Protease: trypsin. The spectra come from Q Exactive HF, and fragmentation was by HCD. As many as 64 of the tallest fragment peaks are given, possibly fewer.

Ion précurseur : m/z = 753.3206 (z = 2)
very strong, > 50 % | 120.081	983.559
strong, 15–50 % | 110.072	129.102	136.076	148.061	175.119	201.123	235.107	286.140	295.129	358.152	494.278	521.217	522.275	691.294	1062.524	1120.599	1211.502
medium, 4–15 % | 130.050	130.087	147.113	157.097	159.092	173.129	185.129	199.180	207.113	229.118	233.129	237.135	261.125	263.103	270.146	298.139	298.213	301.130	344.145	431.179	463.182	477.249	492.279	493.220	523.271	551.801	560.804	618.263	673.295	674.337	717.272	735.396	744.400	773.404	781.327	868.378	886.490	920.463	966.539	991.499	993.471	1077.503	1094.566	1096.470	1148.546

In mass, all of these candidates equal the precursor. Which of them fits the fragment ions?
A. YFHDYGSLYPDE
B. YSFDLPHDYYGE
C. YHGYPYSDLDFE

C, namely YHGYPYSDLDFE.

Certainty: 0.99
Marked peaks: immonium H at 110.072, immonium F at 120.081, y1-H2O at 130.050, immonium Y at 136.076, y1 at 148.061, y2 at 295.129, b2 at 301.130, internal DLD at 344.145, b3 at 358.152, internal SDLD at 431.179, internal PYSD at 463.182, a4 at 493.220, b4 at 521.217, b5 at 618.263, internal PYSDLD at 691.294, b6 at 781.327, b9 at 1096.470, b10 at 1211.502